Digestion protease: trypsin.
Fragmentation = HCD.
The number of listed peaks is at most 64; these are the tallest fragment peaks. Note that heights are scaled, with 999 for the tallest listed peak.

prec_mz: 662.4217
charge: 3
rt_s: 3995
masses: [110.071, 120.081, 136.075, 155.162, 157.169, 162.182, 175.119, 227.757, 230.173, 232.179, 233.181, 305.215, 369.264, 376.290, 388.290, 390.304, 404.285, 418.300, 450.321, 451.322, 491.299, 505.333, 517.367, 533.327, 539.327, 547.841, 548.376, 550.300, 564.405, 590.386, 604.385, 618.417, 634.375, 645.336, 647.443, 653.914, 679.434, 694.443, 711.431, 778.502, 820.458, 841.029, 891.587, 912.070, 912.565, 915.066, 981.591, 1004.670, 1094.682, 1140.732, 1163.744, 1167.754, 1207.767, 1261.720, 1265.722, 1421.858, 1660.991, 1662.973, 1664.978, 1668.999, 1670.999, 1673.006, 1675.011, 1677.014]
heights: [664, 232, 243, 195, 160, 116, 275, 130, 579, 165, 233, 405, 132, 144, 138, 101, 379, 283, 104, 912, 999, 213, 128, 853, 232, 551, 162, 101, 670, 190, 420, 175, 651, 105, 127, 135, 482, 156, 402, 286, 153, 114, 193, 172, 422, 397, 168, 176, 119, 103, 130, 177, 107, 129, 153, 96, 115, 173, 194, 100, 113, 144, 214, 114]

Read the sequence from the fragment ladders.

Precursor: m/z 662.4217; charge: 3+; neutral mass: 1984.243 Da.

Here is the y series, read from the C-terminus and starting from water plus a proton (19.018):
y1 451.322: +432.304 = K(+304.21)
y2 564.405: +113.083 = L/I
y3 679.434: +115.029 = D
y4 778.502: +99.068 = V
y5 891.587: +113.085 = L/I
y6 1004.670: +113.083 = L/I
What remains between the final y ion and the whole peptide (MH+)? 980.58 = an open gap

b ions, from the N-terminus, starting at a proton (1.007):
b 981.591: +980.584 = an open gap
b 1094.682: +113.091 = L/I
b 1207.767: +113.085 = L/I
b 1421.858: +214.091 = a gap that may be D + V (this step gives no order)
From the last b ion to the whole peptide (MH+, less water): 545.38 = a gap that may be K(+304.21) + L/I (this step gives no order)

Result: <gap 980.584>LLVDLK[TMTpro], incomplete where a mass is shown. Leu and Ile weigh the same, so both are written L.

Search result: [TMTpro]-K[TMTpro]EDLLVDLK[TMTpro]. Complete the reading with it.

980.584: [TMTpro]-K[TMTpro]ED, 980.579 by calculation
Its calculated mass is 1984.239 Da, and the precursor gives 1984.243.

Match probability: 99%
Fragment assignments: 305.215 is intact tag; 369.264 is b1(2+); 451.322 is y1; 491.299 is b3(2+); 539.327 is b4-17(2+); 547.841 is b4(2+); 564.405 is y2; 604.385 is b5(2+); 653.914 is b6(2+); 679.434 is y3; 711.431 is b7(2+); 778.502 is y4; 891.587 is y5; 981.591 is b3; 1004.670 is y6; 1094.682 is b4; 1207.767 is b5; 1421.858 is b7